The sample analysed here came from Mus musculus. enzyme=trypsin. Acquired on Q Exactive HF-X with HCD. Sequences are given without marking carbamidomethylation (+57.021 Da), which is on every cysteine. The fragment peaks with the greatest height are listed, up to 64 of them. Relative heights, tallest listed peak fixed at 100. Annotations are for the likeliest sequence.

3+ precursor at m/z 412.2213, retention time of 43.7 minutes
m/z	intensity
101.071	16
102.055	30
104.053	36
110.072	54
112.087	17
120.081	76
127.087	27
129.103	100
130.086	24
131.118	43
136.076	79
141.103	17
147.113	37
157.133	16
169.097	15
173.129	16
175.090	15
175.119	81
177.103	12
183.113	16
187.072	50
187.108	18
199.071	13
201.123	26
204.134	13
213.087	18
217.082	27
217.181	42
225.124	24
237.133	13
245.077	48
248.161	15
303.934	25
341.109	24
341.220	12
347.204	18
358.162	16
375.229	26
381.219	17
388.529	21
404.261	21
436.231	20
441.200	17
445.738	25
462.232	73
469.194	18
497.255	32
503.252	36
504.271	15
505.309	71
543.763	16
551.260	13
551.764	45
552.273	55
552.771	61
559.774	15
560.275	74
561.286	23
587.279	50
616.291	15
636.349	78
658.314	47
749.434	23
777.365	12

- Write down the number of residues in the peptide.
  Number of residues: 10.

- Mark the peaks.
  175.119 -> y(1); 404.261 -> y(3); 505.309 -> y(4); 636.349 -> y(5); 749.434 -> y(6); 497.255 -> y(8)++; 561.286 -> y(9)++; 552.771 -> y(9)-NH3++; 225.124 -> b(2)-NH3; 469.194 -> b(4)-NH3; 358.162 -> int. DEL; 101.071 -> imm. Q; 102.055 -> imm. E; 104.053 -> imm. M; 112.087 -> imm. R-NH3

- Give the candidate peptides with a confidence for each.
  LQDELMTTKR (very high, 99%)

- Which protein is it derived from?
  Protein phosphatase 1 regulatory subunit 21 (Ppp1r21, Q3TDD9), residues 727 to 736.

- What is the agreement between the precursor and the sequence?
  Calculated m/z: 412.2202; error: +2.7 ppm.

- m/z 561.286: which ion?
  m/z 561.286 is identified as y(9)++, representing the last 9 residues (QDELMTTKR), charge 2+.

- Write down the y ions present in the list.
  y1, y3, y4, y5, y6, y8 and y9.